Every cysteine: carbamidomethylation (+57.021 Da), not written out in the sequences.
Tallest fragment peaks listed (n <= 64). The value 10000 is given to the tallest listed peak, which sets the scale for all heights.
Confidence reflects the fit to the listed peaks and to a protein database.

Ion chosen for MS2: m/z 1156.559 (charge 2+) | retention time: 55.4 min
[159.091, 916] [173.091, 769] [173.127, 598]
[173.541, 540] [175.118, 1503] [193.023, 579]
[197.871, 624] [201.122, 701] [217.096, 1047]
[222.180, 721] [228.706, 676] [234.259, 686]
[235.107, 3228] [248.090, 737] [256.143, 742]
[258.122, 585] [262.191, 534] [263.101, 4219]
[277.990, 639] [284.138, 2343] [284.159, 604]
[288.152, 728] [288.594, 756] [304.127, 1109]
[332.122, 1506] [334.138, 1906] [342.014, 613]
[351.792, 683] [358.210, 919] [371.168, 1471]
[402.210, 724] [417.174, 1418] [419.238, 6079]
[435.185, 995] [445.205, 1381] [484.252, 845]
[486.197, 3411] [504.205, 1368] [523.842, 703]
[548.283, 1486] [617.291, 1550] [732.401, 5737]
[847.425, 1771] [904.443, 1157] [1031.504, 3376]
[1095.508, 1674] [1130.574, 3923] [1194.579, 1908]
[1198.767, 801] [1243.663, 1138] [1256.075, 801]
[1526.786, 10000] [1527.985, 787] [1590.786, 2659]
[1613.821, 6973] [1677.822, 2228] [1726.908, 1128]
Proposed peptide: N(deam)FATSISPWIVTM(ox)DALEPFR
ID confidence: near certain
Next best: nothing close
Modifications: deamidation on N1 and oxidation on M13 | Elemental formula: C106H158N24O32S | Theoretical neutral mass: 2311.1195 Da | Explained intensity: 77% | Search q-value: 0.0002 | Protein match: fumarylacetoacetase (Fjoh_3411, A5FED7)
Fragment annotation:
mz,ion
175.118,y1 +R
419.238,y3 +PF
548.283,y4 +E
732.401,y6 +AL
847.425,y7 +D
1095.508,y9 +TM(ox)
1194.579,y10 +V
1590.786,y13 +PWI
1677.822,y14 +S
263.101,b2 +N(deam)F
334.138,b3 +A
435.185,b4 +T
402.210,y3-NH3
1031.504,y9-CH4SO
1130.574,y10-CH4SO
1243.663,y11-CH4SO
1526.786,y13-CH4SO
1613.821,y14-CH4SO
1726.908,y15-CH4SO
417.174,b4-H2O
504.205,b5-H2O
617.291,b6-H2O
235.107,a2
173.091,int(AT)
173.127,int(SI-CO)
201.122,int(SI)
256.143,int(PW-CO)
284.138,int(PW)
288.152,int(SIS)
371.168,int(SPW)
484.252,int(ISPW)
159.091,immonium W

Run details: The biological material was derived from Flavobacterium johnsoniae UW101. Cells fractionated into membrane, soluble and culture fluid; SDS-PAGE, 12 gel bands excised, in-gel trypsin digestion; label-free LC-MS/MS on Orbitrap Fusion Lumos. Recorded for this sample: strain: UW101; material: soluble fraction; extract: SDS-PAGE gel bands, trypsin digest. Proteins were cut into peptides with trypsin. The data come from Orbitrap Fusion Lumos.